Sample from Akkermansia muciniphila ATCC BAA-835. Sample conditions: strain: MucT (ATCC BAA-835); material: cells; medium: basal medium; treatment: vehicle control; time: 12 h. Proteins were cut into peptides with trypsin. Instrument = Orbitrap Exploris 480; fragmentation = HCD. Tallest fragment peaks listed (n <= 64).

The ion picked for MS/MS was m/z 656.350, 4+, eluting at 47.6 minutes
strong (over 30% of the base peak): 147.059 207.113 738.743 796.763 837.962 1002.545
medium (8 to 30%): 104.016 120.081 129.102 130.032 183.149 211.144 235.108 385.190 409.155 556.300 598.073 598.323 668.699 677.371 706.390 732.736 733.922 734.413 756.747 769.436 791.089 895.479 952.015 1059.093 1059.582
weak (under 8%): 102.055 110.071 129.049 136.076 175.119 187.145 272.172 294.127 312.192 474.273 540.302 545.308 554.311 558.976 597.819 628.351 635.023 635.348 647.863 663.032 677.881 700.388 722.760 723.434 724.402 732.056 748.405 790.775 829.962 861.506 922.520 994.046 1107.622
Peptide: SFC[Propionamide]PLTLDHALVNSIIRDFHPR
Estimated confidence: 90%
Close rivals: none
Modifications: propionamide on C3
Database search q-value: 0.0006
Protein match: von Willebrand factor type A (Amuc_1778, B2UMP0)
Residues: 147-168
Taxon: Akkermansia muciniphila
Order taken from the database: S1-F2, V12-D18, F19-H20
Peaks accounted for:
110.071,immonium H
120.081,immonium F
175.119,y_1
183.149,PL-CO internal
207.113,a_2
211.144,PL internal
235.108,b_2
272.172,y_2
312.192,PLT internal
385.190,C[Propionamide]PL internal
409.155,b_3
540.302,PLTLD internal
554.311,y_19^4
556.300,y_4
558.976,y_14^3
597.819,y_20^4
598.073,y_20^4 iso1
598.323,y_20^4 iso2
635.023,y_16^3
668.699,y_17^3
677.371,y_11^2
706.390,y_18^3
733.922,y_12^2
738.743,y_19^3
769.436,y_13^2
796.763,y_20^3
837.962,y_14^2
895.479,y_15^2
952.015,y_16^2
994.046,y_17-NH3^2
1002.545,y_17^2
1059.093,y_18^2
1107.622,y_19^2